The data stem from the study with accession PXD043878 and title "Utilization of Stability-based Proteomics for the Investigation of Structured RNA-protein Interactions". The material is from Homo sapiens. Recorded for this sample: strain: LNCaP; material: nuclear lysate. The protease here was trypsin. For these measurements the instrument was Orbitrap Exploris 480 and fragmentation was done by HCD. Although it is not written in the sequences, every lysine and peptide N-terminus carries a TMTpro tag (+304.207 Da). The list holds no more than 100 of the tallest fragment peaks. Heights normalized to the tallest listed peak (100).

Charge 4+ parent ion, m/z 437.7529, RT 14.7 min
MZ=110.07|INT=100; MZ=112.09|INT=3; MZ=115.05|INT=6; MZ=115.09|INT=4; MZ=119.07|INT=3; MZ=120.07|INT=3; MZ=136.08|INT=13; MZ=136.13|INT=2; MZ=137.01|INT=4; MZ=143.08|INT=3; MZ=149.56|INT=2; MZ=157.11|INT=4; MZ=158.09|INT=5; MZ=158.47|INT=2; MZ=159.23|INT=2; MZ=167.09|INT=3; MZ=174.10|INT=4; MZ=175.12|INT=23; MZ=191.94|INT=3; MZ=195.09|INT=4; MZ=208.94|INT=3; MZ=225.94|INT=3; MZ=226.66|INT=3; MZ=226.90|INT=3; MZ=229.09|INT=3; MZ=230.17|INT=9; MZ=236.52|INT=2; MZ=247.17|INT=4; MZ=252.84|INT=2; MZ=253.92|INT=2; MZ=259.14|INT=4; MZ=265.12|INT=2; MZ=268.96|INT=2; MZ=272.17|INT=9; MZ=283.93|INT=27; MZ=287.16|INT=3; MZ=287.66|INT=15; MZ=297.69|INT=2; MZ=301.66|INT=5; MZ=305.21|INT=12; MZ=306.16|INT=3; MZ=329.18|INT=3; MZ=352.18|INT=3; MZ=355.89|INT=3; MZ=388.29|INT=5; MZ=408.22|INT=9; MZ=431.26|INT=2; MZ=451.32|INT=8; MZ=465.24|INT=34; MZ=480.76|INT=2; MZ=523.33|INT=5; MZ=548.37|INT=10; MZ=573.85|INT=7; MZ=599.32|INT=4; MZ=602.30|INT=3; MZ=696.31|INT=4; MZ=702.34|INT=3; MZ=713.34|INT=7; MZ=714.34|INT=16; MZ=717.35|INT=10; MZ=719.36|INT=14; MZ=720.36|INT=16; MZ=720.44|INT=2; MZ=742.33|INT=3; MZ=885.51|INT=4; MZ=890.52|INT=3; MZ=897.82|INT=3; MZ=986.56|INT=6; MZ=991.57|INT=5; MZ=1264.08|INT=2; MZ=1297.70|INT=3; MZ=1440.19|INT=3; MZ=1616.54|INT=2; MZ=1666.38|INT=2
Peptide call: CGHTNNLRPK [high, 99%]
Molecular formula: C62[13C]14H128N20[15N]4O20S; Mass error: +0.9 ppm; Cleavages seen: 6 of 9; Neutral mass: 1746.982 Da; Order not shown by the fragments: N5-R8
Peak identities: imm(H) = 110.07, imm(R-NH3) = 112.09, b3 2+ = 301.66, cleaved tag = 305.21, b4 2+ = 352.18, b1 = 408.22, y1 = 451.32, b2 = 465.24, y6 2+ = 523.33, y2 = 548.37, y7 2+ = 573.85, b3 = 602.30